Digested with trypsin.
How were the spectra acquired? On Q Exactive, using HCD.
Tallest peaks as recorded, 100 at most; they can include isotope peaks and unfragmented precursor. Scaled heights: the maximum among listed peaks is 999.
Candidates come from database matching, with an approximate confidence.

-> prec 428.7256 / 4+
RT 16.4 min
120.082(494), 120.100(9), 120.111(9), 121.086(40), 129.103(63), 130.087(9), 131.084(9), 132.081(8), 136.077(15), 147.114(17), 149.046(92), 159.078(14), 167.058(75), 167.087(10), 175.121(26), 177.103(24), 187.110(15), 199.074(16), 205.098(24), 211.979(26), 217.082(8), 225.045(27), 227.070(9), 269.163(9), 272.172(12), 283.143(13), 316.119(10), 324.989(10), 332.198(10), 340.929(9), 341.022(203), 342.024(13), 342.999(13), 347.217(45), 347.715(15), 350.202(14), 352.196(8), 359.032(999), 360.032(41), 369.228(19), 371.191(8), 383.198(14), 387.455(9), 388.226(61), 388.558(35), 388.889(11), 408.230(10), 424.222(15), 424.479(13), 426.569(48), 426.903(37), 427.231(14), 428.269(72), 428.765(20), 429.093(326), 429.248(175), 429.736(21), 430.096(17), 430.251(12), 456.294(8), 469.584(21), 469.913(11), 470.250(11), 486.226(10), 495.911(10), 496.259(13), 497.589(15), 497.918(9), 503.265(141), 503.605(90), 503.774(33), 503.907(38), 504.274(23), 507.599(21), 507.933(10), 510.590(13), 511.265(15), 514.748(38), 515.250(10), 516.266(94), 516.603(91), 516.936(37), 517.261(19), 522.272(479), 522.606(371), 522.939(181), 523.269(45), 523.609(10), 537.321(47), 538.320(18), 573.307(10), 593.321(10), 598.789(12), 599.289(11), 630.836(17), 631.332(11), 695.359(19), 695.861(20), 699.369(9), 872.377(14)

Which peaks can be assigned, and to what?
| m/z | ion |
|---|---|
| 120.082 | immonium F |
| 522.272 | y14(3+) |
| 522.606 | y14(3+)+i |
| 522.939 | y14(3+)+2i |
| 503.265 | y13(3+) |
| 388.226 | y10(3+) |
| 426.569 | y11(3+) |
| 537.321 | y5 |
| 347.217 | y6(2+) |
| 523.269 | y14(3+)+3i |
| 121.086 | immonium F+i |
| 426.903 | y11(3+)+i |
| 388.558 | y10(3+)+i |
| 503.774 | y9(2+) |
| 175.121 | y1 |
| 177.103 | a2 |
| 205.098 | b2 |
| 504.274 | y9(2+)+i |
| 469.584 | y12(3+) |
| 695.861 | y12-NH3(2+)+i |
| 695.359 | y12-NH3(2+) |
| 369.228 | y3 |
| 538.320 | y5+i |
| 630.836 | y11-NH3(2+) |
| 199.074 | internal-TD-H2O |
| 347.715 | y6(2+)+i |
| 424.222 | precursor-H2O(4+) |
| 159.078 | internal-GT |
| 272.172 | y2 |
| 631.332 | y11-NH3(2+)+i |
| 388.889 | y10(3+)+2i |
| 131.084 | internal-GT-CO |
| 269.163 | y5(2+) |
| 352.196 | y3-NH3 |
| 217.082 | internal-TD |

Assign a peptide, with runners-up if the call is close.
FGTEDRPTDRPAPPR [99%]

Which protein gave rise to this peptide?
Protein LSM14 homolog B (LSM14B, Q9BX40), residues 46 to 60.

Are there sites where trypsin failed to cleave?
Missed cleavages: none.

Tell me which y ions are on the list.
y1, y2, y3, y5, y6, y9, y10, y11, y12, y13 and y14.

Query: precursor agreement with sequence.
Expected m/z 428.7182; deviation +17.2 ppm.